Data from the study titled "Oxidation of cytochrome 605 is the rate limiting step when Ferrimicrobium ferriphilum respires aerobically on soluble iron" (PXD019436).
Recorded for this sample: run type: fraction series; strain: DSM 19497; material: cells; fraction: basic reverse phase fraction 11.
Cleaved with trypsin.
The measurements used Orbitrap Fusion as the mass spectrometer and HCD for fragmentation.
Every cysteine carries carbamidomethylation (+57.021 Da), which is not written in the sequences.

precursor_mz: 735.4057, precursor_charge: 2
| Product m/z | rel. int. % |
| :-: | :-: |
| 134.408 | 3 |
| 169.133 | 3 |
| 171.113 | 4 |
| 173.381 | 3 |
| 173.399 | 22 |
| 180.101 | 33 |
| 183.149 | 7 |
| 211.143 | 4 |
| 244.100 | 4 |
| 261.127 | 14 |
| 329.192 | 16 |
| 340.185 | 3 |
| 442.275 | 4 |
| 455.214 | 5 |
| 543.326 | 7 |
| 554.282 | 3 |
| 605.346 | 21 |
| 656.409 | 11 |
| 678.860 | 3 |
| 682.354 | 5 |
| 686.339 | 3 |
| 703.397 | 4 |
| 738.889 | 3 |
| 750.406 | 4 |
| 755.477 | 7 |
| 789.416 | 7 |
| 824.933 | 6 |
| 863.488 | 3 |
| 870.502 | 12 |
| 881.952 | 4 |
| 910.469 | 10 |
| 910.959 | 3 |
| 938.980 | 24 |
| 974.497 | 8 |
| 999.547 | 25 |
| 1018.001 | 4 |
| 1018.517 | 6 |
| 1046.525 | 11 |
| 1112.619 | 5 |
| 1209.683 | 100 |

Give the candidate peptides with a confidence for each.
LM(ox)PIEDVLTIPGR (prob. 99%)

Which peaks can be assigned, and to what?
y3 +PGR 329.192, y4 +I 442.275, y5 +T 543.326, y6 +L 656.409, y7 +V 755.477, y8 +D 870.502, y9 +E 999.547, y11 +PI 1209.683, y11^2+ 605.346, y12^2+ +M(ox) 678.860, b2 +LM(ox) 261.127, b7-64 750.406, b8-64 863.488, internal-PI-28 183.149, internal-PI 211.143, internal-PIE 340.185, internal-PIED 455.214, internal-PIEDV 554.282

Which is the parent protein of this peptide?
Elongation factor Tu (tuf, A0A0D8FWX0), residues 213 to 225.

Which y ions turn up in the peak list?
y3, y4, y5, y6, y7, y8, y9, y11 and y12.